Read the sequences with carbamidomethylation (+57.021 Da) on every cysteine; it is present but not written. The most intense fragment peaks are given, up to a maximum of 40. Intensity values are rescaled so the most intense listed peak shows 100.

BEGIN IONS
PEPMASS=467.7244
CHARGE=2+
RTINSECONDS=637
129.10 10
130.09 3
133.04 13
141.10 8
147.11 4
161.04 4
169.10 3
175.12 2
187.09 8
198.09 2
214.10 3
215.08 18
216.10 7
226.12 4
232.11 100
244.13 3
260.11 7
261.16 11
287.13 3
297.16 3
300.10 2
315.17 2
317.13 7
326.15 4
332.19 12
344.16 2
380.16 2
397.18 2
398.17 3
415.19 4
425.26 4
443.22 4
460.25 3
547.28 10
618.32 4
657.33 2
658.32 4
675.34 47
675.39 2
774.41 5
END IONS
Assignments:
232.11	a2
675.34	y7
133.04	a1
332.19	y3
261.16	y2
129.10	y1-H2O
547.28	y5
216.10	internal SQ
260.11	b2
317.13	b3
774.41	y8
443.22	y4-NH3
618.32	y6
147.11	y1
658.32	y7-NH3
287.13	internal ASQ
244.13	y2-NH3
460.25	y4
130.09	y1-NH3
657.33	y7-H2O
344.16	internal GASQ
315.17	y3-NH3
198.09	internal SQ-H2O
Best hit: CVGASQANK
Confidence: 99%
Not ruled out: none
PTMs: only the fixed ones
Formula: C36H63N13O14S
Calculated mass: 933.4338 Da
Intensity explained: 77%
Backbone bonds with an ion: 8 of 8
Source protein: Collagen alpha-3(VI) chain (COL6A3, P12111)
Species: Homo sapiens
Neutral mass: 933.434 Da
Stretches of unproven order: none

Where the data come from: Taxonomy: Homo sapiens. Conditions of this sample: clinical group: histologically normal; time: adult; material: ovary; extract: basic reversed-phase peptide fractionation; method: basic reversed-phase fractionation, LTQ Orbitrap Elite; fraction: 11. Precursors were fragmented using HCD.